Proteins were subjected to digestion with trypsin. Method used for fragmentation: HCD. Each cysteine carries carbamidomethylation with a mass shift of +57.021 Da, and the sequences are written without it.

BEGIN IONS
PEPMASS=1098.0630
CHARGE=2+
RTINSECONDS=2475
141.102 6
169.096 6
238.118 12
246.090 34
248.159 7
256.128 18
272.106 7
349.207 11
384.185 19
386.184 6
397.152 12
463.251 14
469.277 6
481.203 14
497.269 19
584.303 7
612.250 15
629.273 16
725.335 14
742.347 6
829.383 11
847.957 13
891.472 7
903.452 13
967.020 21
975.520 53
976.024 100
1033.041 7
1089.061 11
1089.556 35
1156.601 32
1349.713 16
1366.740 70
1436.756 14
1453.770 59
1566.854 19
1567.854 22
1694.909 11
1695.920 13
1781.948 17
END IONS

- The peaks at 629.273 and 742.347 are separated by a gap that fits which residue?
  Peak-to-peak difference 113.074; matches leucine or isoleucine (L/I), residue mass 113.084.

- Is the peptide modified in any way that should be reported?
  Nope.

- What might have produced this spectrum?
  MNPASGALSPLPRPNGTANTTK
Match confidence: 99%
Could also be: none found

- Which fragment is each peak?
  y2 248.159 | y3 349.207 | y4 463.251 | y9 903.452 | y11 1156.601 | y13 1366.740 | y14 1453.770 | y15 1566.854 | y17 1694.909 | y17^2 847.957 | y18 1781.948 | y18^2 891.472 | y20^2 975.520 | b2 246.090 | b7 629.273 | b8 742.347 | b9 829.383 | y13-NH3 1349.713 | y14-NH3 1436.756 | b4-NH3 397.152 | b8-NH3 725.335 | precursor-H2O^2 1089.061 | precursor-NH3^2 1089.556 | int(PA-CO) 141.102 | int(PA) 169.096 | int(PAS-H2O) 238.118 | int(PAS) 256.128 | int(PASGA) 384.185 | int(PASGAL) 497.269 | y20^2 isotope 976.024 | y15 isotope 1567.854 | y17 isotope 1695.920

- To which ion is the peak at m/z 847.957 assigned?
  At m/z 847.957: y17^2, corresponding to the last 17 residues (GALSPLPRPNGTANTTK), charge 2+.